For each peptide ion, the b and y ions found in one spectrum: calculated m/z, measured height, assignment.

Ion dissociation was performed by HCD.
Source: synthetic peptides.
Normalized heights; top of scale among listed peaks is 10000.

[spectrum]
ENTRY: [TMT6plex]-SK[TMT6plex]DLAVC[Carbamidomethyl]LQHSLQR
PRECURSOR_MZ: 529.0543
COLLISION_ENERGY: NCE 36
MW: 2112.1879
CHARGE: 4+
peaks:
175.119 ... 2300 <y1>
303.178 ... 400 <y2>
320.680 ... 2200 <y5^2+>
337.734 ... 100 <b2^2+>
395.247 ... 4299 <b3^2+>
416.262 ... 1899 <y3>
451.789 ... 2800 <b4^2+>
487.308 ... 10000 <b5^2+>
503.294 ... 6299 <y4>
521.267 ... 300 <y8^2+>
536.842 ... 9902 <b6^2+>
537.641 ... 200 <b10^3+>
566.652 ... 600 <b11^3+>
604.346 ... 200 <b12^3+>
616.857 ... 9102 <b7^2+>
640.353 ... 7998 <y5>
647.033 ... 500 <b13^3+>
673.399 ... 2700 <b8^2+>
737.429 ... 2700 <b9^2+>
768.411 ... 2700 <y6>
789.487 ... 200 <b3>
881.495 ... 1000 <y7>
973.608 ... 400 <b5>
1041.526 ... 800 <y8>
1232.707 ... 200 <b7>
1345.791 ... 200 <b8>

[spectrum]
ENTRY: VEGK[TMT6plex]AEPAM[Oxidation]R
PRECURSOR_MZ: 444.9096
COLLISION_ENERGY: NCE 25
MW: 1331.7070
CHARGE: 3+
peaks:
175.119 ... 700 <y1>
229.118 ... 3000 <b2>
245.626 ... 1200 <y4^2+>
286.140 ... 400 <b3>
322.202 ... 2000 <b4^2+>
357.721 ... 400 <b5^2+>
393.191 ... 400 <y3>
422.242 ... 1400 <b6^2+>
490.244 ... 9302 <y4>
524.295 ... 600 <y7^2+>
552.805 ... 10000 <y8^2+>
617.327 ... 4099 <y9^2+>
619.287 ... 1000 <y5>
643.398 ... 300 <b4>
690.324 ... 1500 <y6>
714.435 ... 200 <b5>
843.477 ... 500 <b6>

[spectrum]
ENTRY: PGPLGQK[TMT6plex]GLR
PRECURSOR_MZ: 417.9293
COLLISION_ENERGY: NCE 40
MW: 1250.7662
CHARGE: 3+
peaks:
155.081 ... 10000 <b2>
175.119 ... 8599 <y1>
252.134 ... 700 <b3>
288.203 ... 600 <y2>
345.224 ... 1300 <y3>
351.745 ... 900 <y4^2+>
415.774 ... 600 <y5^2+>
444.285 ... 9702 <y6^2+>
500.827 ... 7598 <y7^2+>
539.335 ... 100 <b9^2+>
549.353 ... 3000 <y8^2+>
577.864 ... 6699 <y9^2+>
702.482 ... 400 <y4>
830.541 ... 200 <y5>
887.562 ... 1600 <y6>
964.578 ... 200 <b8>

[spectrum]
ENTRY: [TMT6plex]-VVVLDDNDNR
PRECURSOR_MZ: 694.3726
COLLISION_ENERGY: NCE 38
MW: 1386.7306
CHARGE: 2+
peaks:
175.119 ... 2000 <y1>
289.162 ... 10000 <y2>
329.239 ... 4700 <b1>
404.189 ... 200 <y3>
428.307 ... 3899 <b2>
518.232 ... 2800 <y4>
527.375 ... 2800 <b3>
633.259 ... 1801 <y5>
640.460 ... 800 <b4>
748.286 ... 300 <y6>
755.486 ... 900 <b5>
861.370 ... 300 <y7>
870.513 ... 600 <b6>
960.438 ... 400 <y8>
1059.506 ... 800 <y9>
1099.583 ... 500 <b8>